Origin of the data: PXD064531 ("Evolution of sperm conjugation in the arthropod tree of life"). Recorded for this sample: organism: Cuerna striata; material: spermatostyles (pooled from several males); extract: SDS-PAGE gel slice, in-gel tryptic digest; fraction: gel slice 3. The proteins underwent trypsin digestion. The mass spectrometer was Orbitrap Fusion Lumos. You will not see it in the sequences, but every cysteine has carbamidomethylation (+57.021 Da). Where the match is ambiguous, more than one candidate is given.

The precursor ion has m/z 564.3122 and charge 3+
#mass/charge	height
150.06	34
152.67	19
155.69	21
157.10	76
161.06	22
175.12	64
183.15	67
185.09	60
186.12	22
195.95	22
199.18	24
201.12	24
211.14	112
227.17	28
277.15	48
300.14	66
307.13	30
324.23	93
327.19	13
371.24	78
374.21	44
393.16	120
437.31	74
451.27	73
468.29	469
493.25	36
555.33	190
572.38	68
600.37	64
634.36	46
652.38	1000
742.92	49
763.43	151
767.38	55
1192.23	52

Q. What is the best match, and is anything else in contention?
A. PLILYYFEPSPPVR (prob. 99%)

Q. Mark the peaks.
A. 175.12 y1 +R; 371.24 y3 +PV; 186.12 y3^2+; 468.29 y4 +P; 555.33 y5 +S; 652.38 y6 +P; 211.14 b2 +PL; 324.23 b3 +I; 437.31 b4 +L; 600.37 b5 +Y; 763.43 b6 +Y; 451.27 y4-NH3; 634.36 y6-H2O; 183.15 a2; 572.38 a5; 157.10 int(PS-CO); 185.09 int(PS); 199.18 int(LI-CO); 227.17 int(LI)

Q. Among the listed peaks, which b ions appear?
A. b2, b3, b4, b5 and b6.

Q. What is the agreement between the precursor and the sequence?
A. Computed m/z 564.3116, giving +1.0 ppm error.